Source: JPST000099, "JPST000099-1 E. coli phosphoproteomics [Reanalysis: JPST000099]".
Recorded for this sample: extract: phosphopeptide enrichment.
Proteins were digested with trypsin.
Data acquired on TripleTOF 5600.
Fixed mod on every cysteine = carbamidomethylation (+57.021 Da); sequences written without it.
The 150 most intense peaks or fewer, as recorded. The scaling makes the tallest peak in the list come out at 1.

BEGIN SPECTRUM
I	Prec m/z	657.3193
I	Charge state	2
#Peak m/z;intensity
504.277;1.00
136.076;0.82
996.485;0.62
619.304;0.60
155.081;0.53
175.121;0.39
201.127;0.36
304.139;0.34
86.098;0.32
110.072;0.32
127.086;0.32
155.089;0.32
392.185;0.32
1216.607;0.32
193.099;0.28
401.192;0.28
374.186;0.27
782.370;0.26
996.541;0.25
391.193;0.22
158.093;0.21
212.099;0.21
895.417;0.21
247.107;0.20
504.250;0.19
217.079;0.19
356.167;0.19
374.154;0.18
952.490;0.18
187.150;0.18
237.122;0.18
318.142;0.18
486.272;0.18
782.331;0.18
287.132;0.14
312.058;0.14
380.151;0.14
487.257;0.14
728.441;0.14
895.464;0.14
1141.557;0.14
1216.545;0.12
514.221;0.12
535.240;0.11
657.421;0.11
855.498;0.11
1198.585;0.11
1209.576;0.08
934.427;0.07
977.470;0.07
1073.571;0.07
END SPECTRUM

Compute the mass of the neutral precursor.
By the relation M = (m/z − 1.00728) × 2, M is 1312.624 Da.

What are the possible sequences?
PGYTLYDLSER
Confidence: secure, 99%

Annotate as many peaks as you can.
175.121 (y1) | 391.193 (y3) | 504.277 (y4) | 619.304 (y5) | 782.370 (y6) | 895.464 (y7) | 996.485 (y8) | 1216.607 (y10) | 155.081 (b2) | 318.142 (b3) | 158.093 (y1-NH3) | 287.132 (y2-NH3) | 486.272 (y4-H2O) | 487.257 (y4-NH3) | 1141.557 (y9-H2O) | 1198.585 (y10-H2O) | 127.086 (a2) | 86.098 (imm L/I) | 136.076 (imm Y)

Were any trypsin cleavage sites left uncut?
Missed cleavages: none.

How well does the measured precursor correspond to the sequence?
Theory gives m/z 657.3222; the error is then -4.5 ppm.

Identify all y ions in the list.
y1, y3, y4, y5, y6, y7, y8 and y10.